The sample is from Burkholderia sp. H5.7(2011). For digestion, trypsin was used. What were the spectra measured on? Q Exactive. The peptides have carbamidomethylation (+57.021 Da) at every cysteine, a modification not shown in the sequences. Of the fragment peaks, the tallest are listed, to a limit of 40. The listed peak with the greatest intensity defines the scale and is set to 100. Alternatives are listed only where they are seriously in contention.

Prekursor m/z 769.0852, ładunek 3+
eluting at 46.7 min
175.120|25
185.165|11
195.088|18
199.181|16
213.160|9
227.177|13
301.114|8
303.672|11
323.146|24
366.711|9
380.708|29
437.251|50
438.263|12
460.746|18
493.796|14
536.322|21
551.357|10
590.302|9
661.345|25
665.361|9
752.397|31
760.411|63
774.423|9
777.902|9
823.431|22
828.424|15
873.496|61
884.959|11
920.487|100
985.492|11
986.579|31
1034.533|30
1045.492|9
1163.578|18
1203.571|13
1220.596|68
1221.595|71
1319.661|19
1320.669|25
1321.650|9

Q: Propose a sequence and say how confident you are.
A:
1. GHQPGLAVILVGENPASEVYVR, probability 0.99

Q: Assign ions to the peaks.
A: 175.12 = y1 | 185.17 = internal VI-CO | 195.09 = b2 | 199.18 = internal IL-CO | 213.16 = internal VI | 227.18 = internal IL | 301.11 = internal GEN | 323.15 = b3 | 380.71 = b8²⁺ | 437.25 = y3 | 460.75 = y8²⁺ | 493.80 = b10²⁺ | 536.32 = y4 | 551.36 = internal PGLAVI | 590.30 = b6 | 661.35 = b7 | 665.36 = y5 | 752.40 = y6 | 760.41 = b8 | 823.43 = y7 | 873.50 = b9 | 920.49 = y8 | 986.58 = b10 | 1034.53 = y9 | 1163.58 = y10 | 1203.57 = y11-NH3 | 1220.60 = y11 | 1221.60 = y11 isotope | 1319.66 = y12 | 1320.67 = y12 isotope